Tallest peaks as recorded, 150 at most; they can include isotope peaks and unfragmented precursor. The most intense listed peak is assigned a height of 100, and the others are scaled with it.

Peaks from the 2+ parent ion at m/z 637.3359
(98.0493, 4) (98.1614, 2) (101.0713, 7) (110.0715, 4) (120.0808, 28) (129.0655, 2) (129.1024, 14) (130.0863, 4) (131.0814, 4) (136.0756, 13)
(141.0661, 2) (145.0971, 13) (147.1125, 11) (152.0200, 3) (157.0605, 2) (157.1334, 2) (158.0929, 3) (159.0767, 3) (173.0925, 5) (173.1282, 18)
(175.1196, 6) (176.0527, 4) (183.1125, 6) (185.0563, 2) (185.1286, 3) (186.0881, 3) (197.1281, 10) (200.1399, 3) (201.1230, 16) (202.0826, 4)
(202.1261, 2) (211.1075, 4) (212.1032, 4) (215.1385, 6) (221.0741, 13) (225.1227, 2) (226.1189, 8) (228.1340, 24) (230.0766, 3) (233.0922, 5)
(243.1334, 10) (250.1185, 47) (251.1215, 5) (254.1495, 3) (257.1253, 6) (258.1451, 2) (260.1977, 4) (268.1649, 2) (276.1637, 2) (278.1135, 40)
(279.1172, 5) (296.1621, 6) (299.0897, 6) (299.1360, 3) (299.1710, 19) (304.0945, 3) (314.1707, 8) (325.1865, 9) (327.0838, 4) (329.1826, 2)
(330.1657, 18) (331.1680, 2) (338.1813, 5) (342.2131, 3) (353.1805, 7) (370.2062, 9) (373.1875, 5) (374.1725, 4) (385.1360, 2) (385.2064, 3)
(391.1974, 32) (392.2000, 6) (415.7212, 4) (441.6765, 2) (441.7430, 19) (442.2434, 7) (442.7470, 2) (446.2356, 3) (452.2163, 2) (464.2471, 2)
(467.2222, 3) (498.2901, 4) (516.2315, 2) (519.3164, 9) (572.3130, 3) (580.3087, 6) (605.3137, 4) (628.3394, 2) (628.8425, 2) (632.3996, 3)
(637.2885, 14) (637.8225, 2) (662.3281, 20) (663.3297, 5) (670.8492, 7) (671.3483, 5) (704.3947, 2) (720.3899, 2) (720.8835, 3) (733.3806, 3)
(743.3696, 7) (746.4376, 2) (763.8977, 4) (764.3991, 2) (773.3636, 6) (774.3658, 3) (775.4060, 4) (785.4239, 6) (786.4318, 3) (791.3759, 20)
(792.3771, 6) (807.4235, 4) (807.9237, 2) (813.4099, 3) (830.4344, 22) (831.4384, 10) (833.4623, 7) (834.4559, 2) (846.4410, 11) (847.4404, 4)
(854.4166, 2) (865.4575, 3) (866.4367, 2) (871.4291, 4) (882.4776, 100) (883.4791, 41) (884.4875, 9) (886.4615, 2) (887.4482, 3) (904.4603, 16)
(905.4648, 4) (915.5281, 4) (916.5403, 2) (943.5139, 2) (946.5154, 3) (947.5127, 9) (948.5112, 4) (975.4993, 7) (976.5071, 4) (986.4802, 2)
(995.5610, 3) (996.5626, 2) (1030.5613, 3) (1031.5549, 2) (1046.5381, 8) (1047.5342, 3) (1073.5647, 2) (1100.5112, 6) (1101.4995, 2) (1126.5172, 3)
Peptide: LNAAIEGTDLEK
Conf.: 0.99
PTMs: none
Mass error: +0.9 ppm
Matched intensity: 19%
Backbone bonds with an ion: 7 of 11
Neutral mass: 1272.657 Da
Order not shown by the fragments: L1-N2, T8-E11
Interpreted peaks: 129.1024 [y1-H2O], 130.0863 [y1-NH3], 147.1125 [y1], 200.1399 [a2], 211.1075 [b2-NH3], 228.1340 [b2], 258.1451 [y2-H2O], 299.1710 [b3], 342.2131 [a4], 353.1805 [b4-NH3], 370.2062 [b4], 605.3137 [y5], 662.3281 [y6], 663.3297 [y6 13C], 773.3636 [y7-H2O], 774.3658 [y7-H2O 13C], 791.3759 [y7], 792.3771 [y7 13C], 904.4603 [y8], 905.4648 [y8 13C], 975.4993 [y9], 976.5071 [y9 13C], 1046.5381 [y10], 1047.5342 [y10 13C]
Likely co-fragmented peptide: NYIPGGVNSPVR (2+, m/z 636.84): 175.1196 [y1], 278.1135 [b2], 391.1974 [b3], 572.3130 [y5], 785.4239 [y8], 882.4776 [y9], 995.5610 [y10]

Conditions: Sample source (organism): Maribacter sp. MAR_2009_72. Sample conditions: strain: MAR_2009_72 (DSM 29384); material: cells; medium: HaHa_100V with 0.3 g/L casamino acids; treatment: galactose; dose: 2 g/L; time: harvest at OD600 0.25. enzyme=trypsin. Fragment spectra were generated by HCD and measured on Q Exactive HF.